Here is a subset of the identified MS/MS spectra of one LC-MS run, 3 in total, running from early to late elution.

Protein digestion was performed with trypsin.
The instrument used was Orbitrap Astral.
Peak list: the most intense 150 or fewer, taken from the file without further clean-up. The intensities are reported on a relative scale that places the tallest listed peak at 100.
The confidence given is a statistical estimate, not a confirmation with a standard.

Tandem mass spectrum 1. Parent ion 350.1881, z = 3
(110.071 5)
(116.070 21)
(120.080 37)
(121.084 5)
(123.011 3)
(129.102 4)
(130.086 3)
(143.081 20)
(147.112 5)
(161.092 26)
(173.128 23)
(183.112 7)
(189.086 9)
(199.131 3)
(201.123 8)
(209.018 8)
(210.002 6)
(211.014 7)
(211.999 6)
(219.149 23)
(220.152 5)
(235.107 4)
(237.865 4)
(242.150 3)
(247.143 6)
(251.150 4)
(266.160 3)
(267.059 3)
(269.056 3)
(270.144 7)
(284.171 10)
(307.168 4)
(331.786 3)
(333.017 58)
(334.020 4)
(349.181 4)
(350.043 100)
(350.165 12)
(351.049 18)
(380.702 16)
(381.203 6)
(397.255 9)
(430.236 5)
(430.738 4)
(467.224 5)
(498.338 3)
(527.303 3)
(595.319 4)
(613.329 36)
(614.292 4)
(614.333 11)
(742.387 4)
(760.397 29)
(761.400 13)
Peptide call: STVFSELHK via the M+1 peak, 99%
Calculated monoisotopic mass: 1046.5397 Da
Order not shown by the fragments: S1-T2, S5-E6
Peaks accounted for: 120.080 [F immonium], 613.329 [y5], 760.397 [y6], 161.092 [a2], 173.128 [int(TV-CO)], 219.149 [int(VF-CO)], 380.702 [y6^2], 761.400 [y6+i], 614.333 [y5+i], 284.171 [y2], 189.086 [b2], 397.255 [y3], 201.123 [int(TV)], 183.112 [int(TV-H2O)], 270.144 [b3-H2O], 247.143 [int(VF)], 381.203 [y6^2+i], 110.071 [H immonium], 121.084 [F immonium+i], 147.112 [y1], 430.236 [y7^2], 220.152 [int(VF-CO)+i], 467.224 [int(SELH)], 307.168 [y5^2], 742.387 [y6-H2O], 595.319 [y5-H2O], 129.102 [y1-H2O], 430.738 [y7^2+i], 251.150 [int(LH)], 235.107 [int(FS)], 199.131 [y3^2], 266.160 [y2-H2O], 130.086 [y1-NH3]

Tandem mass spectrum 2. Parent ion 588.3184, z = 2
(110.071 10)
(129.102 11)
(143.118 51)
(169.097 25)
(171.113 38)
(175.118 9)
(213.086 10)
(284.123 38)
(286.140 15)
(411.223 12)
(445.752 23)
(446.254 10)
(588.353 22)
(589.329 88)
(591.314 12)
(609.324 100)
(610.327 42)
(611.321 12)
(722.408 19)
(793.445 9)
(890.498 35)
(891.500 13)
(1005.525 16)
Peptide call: AVDPAIPTYTK, 99%
Calculated monoisotopic mass: 1174.6234 Da
Order not shown by the fragments: A1-V2, P7-T8, Y9-K11
Peaks accounted for: 609.324 [y5], 143.118 [a2], 610.327 [y5+i], 284.123 [int(DPA)], 171.113 [b2], 890.498 [y8], 169.097 [int(PA)], 445.752 [y8^2], 722.408 [y6], 1005.525 [y9], 286.140 [b3], 891.500 [y8+i], 411.223 [y3], 591.314 [y5-H2O], 129.102 [y1-H2O], 213.086 [int(DP)], 446.254 [y8^2+i], 793.445 [y7]

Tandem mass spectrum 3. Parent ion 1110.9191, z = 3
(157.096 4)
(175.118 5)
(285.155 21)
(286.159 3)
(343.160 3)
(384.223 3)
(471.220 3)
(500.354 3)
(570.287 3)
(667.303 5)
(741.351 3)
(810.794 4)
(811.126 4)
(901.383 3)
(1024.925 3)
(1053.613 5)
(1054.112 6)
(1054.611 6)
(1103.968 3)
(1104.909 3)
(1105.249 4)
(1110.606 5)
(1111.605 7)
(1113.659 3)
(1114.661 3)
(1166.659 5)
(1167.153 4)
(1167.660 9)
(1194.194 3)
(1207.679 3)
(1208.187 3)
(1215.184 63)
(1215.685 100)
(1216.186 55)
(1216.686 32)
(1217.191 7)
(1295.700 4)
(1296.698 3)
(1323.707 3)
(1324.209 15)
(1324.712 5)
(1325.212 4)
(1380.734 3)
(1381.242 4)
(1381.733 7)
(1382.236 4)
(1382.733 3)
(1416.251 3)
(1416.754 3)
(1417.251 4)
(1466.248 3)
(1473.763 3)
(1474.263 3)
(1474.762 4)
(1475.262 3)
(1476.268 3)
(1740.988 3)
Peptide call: GVQVDANGC[+57.0215]PPEPAAVVEEVVVQKEEVIVIR via the M+1 peak, 90%
Calculated monoisotopic mass: 3328.7337 Da
Order not shown by the fragments: G1-V2, P11-E12, P13-V22, Q23-V27, I28-I30
Peaks accounted for: 1215.685 [y22^2+i], 1215.184 [y22^2], 1216.186 [y22^2+2i], 1216.686 [y22^2+3i], 285.155 [b3], 1324.209 [y24^2+i], 1167.660 [y21^2+2i], 1381.733 [y25^2+2i], 1054.112 [y19^2+i], 1054.611 [y19^2+2i], 1324.712 [y24^2+2i], 175.118 [y1], 667.303 [b7-NH3], 1053.613 [y19^2], 1166.659 [y21^2], 1105.249 [precursor-NH3^3+i], 1382.236 [y25^2+3i], 157.096 [b2], 1417.251 [y26^2+2i], 1167.153 [y21^2+i], 1474.762 [y27^2+2i], 1381.242 [y25^2+i], 1325.212 [y24^2+3i], 1473.763 [y27^2], 343.160 [int(QVD)], 1323.707 [y24^2], 500.354 [y4], 1416.251 [y26^2], 741.351 [b8], 384.223 [b4], 901.383 [b9], 1475.262 [y27^2+3i], 1114.661 [y9+i], 286.159 [b3+i], 570.287 [b6], 1474.263 [y27^2+i], 1113.659 [y9], 1416.754 [y26^2+i], 1380.734 [y25^2], 1104.909 [precursor-NH3^3]